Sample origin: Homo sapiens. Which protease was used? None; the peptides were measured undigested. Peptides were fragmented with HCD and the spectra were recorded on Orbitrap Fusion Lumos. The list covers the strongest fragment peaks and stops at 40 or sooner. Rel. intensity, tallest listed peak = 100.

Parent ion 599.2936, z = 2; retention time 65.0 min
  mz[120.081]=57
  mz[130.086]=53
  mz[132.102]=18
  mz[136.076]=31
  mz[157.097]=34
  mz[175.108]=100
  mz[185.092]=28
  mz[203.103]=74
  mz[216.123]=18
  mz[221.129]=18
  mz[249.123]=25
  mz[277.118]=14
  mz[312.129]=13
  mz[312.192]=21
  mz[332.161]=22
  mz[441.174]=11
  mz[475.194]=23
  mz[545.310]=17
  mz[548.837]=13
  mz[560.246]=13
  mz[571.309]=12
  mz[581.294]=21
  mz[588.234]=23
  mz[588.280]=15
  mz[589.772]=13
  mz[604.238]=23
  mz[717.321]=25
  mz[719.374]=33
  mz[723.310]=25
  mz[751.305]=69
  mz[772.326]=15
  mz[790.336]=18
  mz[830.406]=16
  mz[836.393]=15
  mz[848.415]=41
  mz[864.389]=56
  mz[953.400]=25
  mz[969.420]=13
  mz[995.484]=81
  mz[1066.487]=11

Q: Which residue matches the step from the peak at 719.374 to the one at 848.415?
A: A gap of 129.041 fits glutamate (E), residue mass 129.043.

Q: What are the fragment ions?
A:
132.102	y(1)
545.310	y(4)
719.374	y(6)
848.415	y(7)
995.484	y(8)
203.103	b(2)
790.336	b(7)
953.400	b(8)
1066.487	b(9)
830.406	y(7)-18
185.092	b(2)-18
332.161	b(3)-18
772.326	b(7)-18
175.108	a(2)
221.129	internal TF-28
249.123	internal TF
277.118	internal FE
312.129	internal SSH
441.174	internal ESSH
475.194	internal SSHY
120.081	F immonium
136.076	Y immonium

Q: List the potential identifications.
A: TTFESSHYLL (confidence 99%)

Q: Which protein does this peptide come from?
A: DNA damage-binding protein 1 (DDB1, Q16531), residues 594 to 603.

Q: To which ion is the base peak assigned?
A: The m/z 175.108 peak is a(2), meaning the first 2 residues (TT), charge 1+, minus CO.